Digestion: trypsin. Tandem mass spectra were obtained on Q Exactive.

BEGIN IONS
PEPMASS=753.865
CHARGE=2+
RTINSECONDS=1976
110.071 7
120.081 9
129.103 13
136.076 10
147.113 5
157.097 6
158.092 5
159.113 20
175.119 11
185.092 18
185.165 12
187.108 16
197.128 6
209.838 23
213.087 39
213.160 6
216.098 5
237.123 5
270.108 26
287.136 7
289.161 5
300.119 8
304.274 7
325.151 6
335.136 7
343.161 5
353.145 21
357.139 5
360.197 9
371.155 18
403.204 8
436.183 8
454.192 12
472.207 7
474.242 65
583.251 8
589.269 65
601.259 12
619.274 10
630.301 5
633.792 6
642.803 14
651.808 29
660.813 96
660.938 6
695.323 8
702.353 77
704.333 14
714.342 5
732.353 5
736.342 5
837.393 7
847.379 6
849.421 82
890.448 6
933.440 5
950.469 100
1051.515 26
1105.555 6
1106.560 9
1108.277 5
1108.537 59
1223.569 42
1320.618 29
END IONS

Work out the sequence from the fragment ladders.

Precursor at m/z 753.865 and 2+, hence neutral mass 1505.715 Da.

y ions read from the C-terminal end; the starting point is water plus a proton (19.018):
y1 175.119: +156.101 = R
y2 289.161: +114.042 = N
y3 403.204: +114.043 = N
y4 474.242: +71.038 = A
y5 589.269: +115.027 = D
y6 702.353: +113.084 = L/I
y7 849.421: +147.068 = F
y8 950.469: +101.048 = T
y9 1051.515: +101.046 = T
y10 1108.537: +57.022 = G
y11 1223.569: +115.032 = D
y12 1320.618: +97.049 = P
From: last y ion; to: whole peptide (MH+); difference: 186.10 = a gap that could be S + V

These singly charged ions give only part of the sequence: [gap 186.10]PDGTTFLDANNR. L is written for L/I.

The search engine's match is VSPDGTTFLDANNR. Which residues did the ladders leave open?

186.10 = VS (calculated 186.100)
Whole peptide: calculated 1505.711 Da, measured 1505.715.

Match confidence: 99%
Fragment ions:
mz,ion
950.47,y8
660.81,y12++
849.42,y7
702.35,y6
589.27,y5
474.24,y4
1108.54,y10
1223.57,y11
213.09,internal PD
1320.62,y12
651.81,y12-H2O++
270.11,internal PDG
1051.52,y9
159.11,a2
371.16,internal PDGT
185.09,internal SP
187.11,b2
704.33,y13++
175.12,y1
619.27,internal PDGTTF
120.08,imm F
695.32,y13-H2O++
403.20,y3
300.12,internal SPD
472.21,internal PDGTT
157.10,internal SP-CO
933.44,y8-NH3
289.16,y2
357.14,internal SPDG
158.09,y1-NH3